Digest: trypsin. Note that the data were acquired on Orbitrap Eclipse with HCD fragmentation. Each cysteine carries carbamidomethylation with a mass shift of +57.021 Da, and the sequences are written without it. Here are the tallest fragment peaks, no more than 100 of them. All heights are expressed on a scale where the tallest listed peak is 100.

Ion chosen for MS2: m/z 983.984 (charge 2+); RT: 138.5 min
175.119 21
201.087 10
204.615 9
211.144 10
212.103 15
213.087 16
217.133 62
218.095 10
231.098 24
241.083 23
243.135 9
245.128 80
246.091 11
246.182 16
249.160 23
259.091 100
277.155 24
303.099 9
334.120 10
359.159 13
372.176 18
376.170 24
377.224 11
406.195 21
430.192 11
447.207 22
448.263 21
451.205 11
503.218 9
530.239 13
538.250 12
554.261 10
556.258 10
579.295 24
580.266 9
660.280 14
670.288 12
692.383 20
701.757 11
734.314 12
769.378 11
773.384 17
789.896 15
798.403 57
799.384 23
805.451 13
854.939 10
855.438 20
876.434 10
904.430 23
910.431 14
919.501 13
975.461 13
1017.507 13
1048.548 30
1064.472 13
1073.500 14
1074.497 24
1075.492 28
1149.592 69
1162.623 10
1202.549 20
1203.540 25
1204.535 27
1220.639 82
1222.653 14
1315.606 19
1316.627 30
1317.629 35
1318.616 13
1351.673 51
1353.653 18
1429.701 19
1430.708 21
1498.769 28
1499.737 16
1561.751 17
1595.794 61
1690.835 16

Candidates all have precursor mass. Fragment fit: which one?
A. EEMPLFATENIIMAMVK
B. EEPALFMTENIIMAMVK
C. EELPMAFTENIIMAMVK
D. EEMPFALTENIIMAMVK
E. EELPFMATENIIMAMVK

Candidate E.

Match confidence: 99%
Annotation: 259.091 (b2) | 1220.639 (y11) | 245.128 (PF internal) | 1149.592 (y10) | 217.133 (PF-CO internal) | 1595.794 (y14) | 798.403 (y14++) | 1351.673 (y12) | 1048.548 (y9) | 1498.769 (y13) | 579.295 (y5) | 231.098 (a2) | 376.170 (PFM internal) | 241.083 (b2-H2O) | 447.207 (PFMA internal) | 448.263 (y4) | 692.383 (y6) | 855.438 (y15++ M+1) | 372.176 (b3) | 246.182 (y2) | 789.896 (y14-NH3++) | 975.461 (p-NH3++) | 919.501 (y8) | 805.451 (y7) | 377.224 (y3) | 854.939 (y15++) | 211.144 (LP internal) | 243.135 (EL internal)